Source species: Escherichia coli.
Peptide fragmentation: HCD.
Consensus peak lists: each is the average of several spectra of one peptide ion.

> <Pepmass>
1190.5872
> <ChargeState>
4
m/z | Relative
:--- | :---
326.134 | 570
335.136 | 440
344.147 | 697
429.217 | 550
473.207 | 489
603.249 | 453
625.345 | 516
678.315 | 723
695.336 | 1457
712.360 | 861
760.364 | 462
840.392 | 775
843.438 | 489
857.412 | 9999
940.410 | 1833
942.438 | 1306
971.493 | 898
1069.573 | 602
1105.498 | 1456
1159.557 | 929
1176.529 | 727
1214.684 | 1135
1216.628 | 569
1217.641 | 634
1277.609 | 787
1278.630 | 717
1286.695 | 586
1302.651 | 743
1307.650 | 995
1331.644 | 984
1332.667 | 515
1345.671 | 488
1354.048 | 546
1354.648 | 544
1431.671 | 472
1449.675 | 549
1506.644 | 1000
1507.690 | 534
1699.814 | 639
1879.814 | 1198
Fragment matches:
ion	m/z
y11	1214.684
y36(3+)	1345.671
b3	344.147
b3-18	326.134
b4-18	473.207
Rank 1: EVDFFSIGTN[+0.9840]DLTQYTLAVDRGNDMISHLYQPM[+15.9949]SPSVLNLIK - 0.30; else EVDFFSIGTNDLTQYTLAVDRGN[+0.9840]DMISHLYQPM[+15.9949]SPSVLNLIK - 0.25
Too few site-determining ions to place the modification firmly.